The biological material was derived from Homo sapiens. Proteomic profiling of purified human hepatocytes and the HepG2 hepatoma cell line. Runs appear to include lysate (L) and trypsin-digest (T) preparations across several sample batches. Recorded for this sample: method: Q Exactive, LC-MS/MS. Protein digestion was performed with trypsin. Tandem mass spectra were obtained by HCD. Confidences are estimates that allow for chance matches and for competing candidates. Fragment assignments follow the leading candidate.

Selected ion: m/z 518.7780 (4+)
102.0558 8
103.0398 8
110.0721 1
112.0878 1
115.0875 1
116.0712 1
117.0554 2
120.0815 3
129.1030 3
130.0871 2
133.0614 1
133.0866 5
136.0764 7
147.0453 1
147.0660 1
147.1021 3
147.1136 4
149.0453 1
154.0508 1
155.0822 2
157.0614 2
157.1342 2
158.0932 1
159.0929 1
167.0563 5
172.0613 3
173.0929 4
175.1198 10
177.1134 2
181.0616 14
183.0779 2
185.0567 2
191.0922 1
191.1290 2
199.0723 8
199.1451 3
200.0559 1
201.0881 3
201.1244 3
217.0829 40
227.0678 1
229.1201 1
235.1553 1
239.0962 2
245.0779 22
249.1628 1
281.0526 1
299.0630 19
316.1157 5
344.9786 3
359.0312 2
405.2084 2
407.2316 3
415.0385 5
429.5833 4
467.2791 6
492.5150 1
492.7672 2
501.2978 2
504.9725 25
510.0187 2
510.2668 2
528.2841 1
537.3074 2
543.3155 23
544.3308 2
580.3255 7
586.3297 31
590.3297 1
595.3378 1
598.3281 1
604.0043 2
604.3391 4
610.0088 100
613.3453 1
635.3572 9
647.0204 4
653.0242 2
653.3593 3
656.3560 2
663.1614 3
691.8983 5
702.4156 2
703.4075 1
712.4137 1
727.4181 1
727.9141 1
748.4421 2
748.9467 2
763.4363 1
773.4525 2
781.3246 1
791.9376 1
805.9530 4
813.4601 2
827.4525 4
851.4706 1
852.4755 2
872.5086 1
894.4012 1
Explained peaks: 175.1198 is y1 +R; 405.2084 is y3 +TE; 702.4156 is y6 +ALL; 773.4525 is y7 +A; 537.3074 is y10^2+ +GSR; 429.5833 is y12^3+ +GR; 467.2791 is y13^3+ +L; 504.9725 is y14^3+ +L; 543.3155 is y15^3+ +D; 586.3297 is y16^3+ +E; 610.0088 is y17^3+ +A; 653.0242 is y18^3+ +E; 245.0779 is b2 +DE; 316.1157 is b3 +A; 158.0932 is y1-NH3; 635.3572 is y12-NH3^2+; 691.8983 is y13-NH3^2+; 748.4421 is y14-NH3^2+; 805.9530 is y15-NH3^2+; 227.0678 is b2-H2O; 217.0829 is a2; 173.0929 is int EA-CO; 183.0779 is int EA-H2O; 201.0881 is int EA; 201.1244 is int DL-CO; 229.1201 is int DL; 102.0558 is Imm-E; 112.0878 is Imm-R-NH3; 653.3593 is y18^3+ isotope; 748.9467 is y14-NH3^2+ isotope
Match: DEAEDLLGRGSRAALLTER
Match probability: 99%
Monoisotopic mass: 2071.0658 Da
Precursor mass error: +8.2 ppm
Intensity explained: 63%
Protein match: FACT complex subunit SPT16 (SUPT16H, Q9Y5B9)
Position in protein: 445-463
Protein's organism: Homo sapiens